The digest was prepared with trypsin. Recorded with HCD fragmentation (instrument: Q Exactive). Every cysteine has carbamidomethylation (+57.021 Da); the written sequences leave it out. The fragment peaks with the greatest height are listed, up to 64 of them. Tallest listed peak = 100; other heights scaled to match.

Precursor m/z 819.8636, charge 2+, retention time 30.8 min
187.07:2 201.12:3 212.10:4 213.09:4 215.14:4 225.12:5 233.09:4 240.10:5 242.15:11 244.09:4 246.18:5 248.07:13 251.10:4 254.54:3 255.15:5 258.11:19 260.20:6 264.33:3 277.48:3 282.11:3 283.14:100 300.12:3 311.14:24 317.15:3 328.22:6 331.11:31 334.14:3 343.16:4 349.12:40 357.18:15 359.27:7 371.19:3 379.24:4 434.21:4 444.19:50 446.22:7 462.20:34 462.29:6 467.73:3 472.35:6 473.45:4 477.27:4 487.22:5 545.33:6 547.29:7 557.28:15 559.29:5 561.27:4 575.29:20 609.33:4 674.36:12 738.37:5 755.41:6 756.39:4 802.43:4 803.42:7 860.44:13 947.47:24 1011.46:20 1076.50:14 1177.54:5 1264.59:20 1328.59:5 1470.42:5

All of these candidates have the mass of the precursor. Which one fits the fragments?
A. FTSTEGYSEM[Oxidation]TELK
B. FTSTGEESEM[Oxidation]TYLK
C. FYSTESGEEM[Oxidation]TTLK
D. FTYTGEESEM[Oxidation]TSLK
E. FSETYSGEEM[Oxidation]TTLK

Select C (FYSTESGEEM[Oxidation]TTLK). In terms of matched b and y ions, the counts are 1 for A, 1 for B, 8 for C, 1 for D and 6 for E.

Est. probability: 99%
Ion assignments: 260.20 y(2)+ | 462.29 y(4)+ | 609.33 y(5)+ | 738.37 y(6)+ | 434.21 y(7)++ | 1011.46 y(9)+ | 1328.59 y(12)+ | 311.14 b(2)+ | 545.33 y(5)-CH4SO+ | 860.44 y(8)-CH4SO+ | 947.47 y(9)-CH4SO+ | 1264.59 y(12)-CH4SO+ | 283.14 a(2)+